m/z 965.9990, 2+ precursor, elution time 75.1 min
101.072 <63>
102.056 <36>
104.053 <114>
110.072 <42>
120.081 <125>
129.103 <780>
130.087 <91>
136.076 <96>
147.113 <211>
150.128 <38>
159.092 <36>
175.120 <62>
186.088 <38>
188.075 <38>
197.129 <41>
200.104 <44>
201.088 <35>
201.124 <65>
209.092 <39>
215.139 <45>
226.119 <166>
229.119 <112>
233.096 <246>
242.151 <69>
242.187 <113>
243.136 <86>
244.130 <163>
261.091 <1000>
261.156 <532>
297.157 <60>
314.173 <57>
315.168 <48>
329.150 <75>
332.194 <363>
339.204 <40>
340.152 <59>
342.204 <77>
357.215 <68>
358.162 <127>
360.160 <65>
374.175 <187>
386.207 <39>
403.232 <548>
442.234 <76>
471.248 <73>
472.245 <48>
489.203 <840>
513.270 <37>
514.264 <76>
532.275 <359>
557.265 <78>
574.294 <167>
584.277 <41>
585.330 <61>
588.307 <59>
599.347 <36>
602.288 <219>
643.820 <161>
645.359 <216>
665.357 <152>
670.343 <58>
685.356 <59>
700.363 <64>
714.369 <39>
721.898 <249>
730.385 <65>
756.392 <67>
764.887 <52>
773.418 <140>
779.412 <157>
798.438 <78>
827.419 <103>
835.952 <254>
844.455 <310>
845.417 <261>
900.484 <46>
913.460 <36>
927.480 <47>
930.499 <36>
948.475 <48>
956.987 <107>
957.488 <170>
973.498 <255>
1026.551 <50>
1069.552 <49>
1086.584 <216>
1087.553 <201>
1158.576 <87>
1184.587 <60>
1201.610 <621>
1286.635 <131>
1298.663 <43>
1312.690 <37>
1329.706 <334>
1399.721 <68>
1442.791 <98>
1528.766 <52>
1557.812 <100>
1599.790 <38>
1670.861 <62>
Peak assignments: immonium Q 101.07, immonium E 102.06, immonium M 104.05, y1-18 129.10, y1-17 130.09, y1 147.11, internal AN 186.09, internal AQ 200.10, internal EA 201.09, internal ID-28 201.12, internal EI-28 215.14, internal ID 229.12, a2 233.10, internal QI 242.15, internal LK 242.19, internal EI 243.14, y2-17 244.13, b2 261.09, y2 261.16, internal LEA 314.17, y3-17 315.17, y3 332.19, internal EID-18 340.15, internal IDL 342.20, internal DLK 357.22, internal EID 358.16, b3 374.18, y4-17 386.21, y4 403.23, internal LEAQ 442.23, internal EIDL 471.25, internal DLKD 472.25, b4 489.20, y5-18 514.26, y5 532.28, a5 574.29, b5-18 584.28, b5 602.29, b11^2 643.82, y6 645.36, y12^2 665.36, b12^2 700.36, y13^2 721.90, b6 730.39, y7-17 756.39, b13^2 764.89, y7 773.42, y14^2 779.41, y15^2 835.95, y8 844.46, b7 845.42, y16^2 900.48, prec-18^2 956.99, prec-17^2 957.49, y9 973.50, y10-17 1069.55, y10 1086.58, b10 1158.58, y11-17 1184.59, y11 1201.61, b11 1286.64, y12-17 1312.69, y12 1329.71, b12 1399.72, y13 1442.79, b13 1528.77, y14 1557.81, b14 1599.79
Top candidate: MEIDLKDLEAQIEAANK
Confidence in the match: 99%
Modified residues: none | Elemental formula: C82H139N21O30S | Monoisotopic mass: 1929.9717 Da | Precursor mass error: +6.1 ppm | Matched intensity: 85% | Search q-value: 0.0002 | Source protein: Myosin-10 (MYH10, P35580) | Residues the ladder does not order: none

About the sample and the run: The sample originates from Homo sapiens. Sample details: strain: SK-MEL-103; material: cells; treatment: bait: FLAG-S-NRAS Q61R; extract: tandem affinity purification (anti-FLAG then S-protein). Enzyme: trypsin. The fragmentation method was HCD, and the measurements were made on Q Exactive.